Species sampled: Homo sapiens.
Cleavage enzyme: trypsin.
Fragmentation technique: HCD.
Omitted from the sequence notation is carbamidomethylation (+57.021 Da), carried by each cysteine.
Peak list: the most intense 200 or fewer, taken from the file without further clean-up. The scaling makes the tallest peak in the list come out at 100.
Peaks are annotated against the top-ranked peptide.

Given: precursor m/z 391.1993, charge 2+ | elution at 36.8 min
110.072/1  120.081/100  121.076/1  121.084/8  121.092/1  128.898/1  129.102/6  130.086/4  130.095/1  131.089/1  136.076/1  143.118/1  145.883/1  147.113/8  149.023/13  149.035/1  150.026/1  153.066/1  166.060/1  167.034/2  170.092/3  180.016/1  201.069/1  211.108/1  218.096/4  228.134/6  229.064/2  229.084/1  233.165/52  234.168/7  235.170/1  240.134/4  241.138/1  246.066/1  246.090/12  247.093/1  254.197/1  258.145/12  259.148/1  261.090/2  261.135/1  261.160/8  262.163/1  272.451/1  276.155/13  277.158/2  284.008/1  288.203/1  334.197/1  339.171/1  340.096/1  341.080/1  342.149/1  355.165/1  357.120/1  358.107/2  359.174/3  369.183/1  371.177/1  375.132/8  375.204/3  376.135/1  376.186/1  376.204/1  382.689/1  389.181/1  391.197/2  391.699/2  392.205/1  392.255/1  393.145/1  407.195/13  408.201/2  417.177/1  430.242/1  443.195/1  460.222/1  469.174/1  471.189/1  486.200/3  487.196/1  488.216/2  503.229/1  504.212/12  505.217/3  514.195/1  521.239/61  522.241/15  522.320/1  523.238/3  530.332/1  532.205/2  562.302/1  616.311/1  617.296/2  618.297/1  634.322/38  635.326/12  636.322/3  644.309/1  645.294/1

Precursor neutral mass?
780.384 Da = 2 × (m/z − 1.00728).

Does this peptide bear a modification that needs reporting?
No, none.

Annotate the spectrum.
147.113 (y(1)) | 276.155 (y(2)) | 407.195 (y(3)) | 521.239 (y(4)) | 634.322 (y(5)) | 261.160 (b(2)) | 375.204 (b(3)) | 129.102 (y(1)-H2O) | 130.086 (y(1)-NH3) | 258.145 (y(2)-H2O) | 389.181 (y(3)-H2O) | 503.229 (y(4)-H2O) | 504.212 (y(4)-NH3) | 616.311 (y(5)-H2O) | 617.296 (y(5)-NH3) | 233.165 (a(2)) | 382.689 (precursor-NH3^2) | 391.197 (precursor^2) | 218.096 (internal NM-CO) | 228.134 (internal LN) | 246.090 (internal NM) | 261.090 (internal ME) | 357.120 (internal NME-H2O) | 359.174 (internal LNM) | 375.132 (internal NME) | 488.216 (internal LNME) | 120.081 (immonium F) | 121.084 (immonium F+i) | 131.089 (y(1)-NH3+i) | 234.168 (a(2)+i) | 235.170 (a(2)+2i) | 247.093 (internal NM+i) | 259.148 (y(2)-H2O+i) | 262.163 (b(2)+i) | 277.158 (y(2)+i) | 376.135 (internal NME+i) | 376.204 (b(3)+i) | 391.699 (precursor^2+i) | 408.201 (y(3)+i) | 505.217 (y(4)-NH3+i) | 522.241 (y(4)+i) | 618.297 (y(5)-NH3+i) | 635.326 (y(5)+i)

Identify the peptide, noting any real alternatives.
{"FLNMEK": "99%"}

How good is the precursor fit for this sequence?
The calculated value is m/z 391.1993, and the resulting error is 0.0 ppm.

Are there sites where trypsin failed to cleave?
There are none.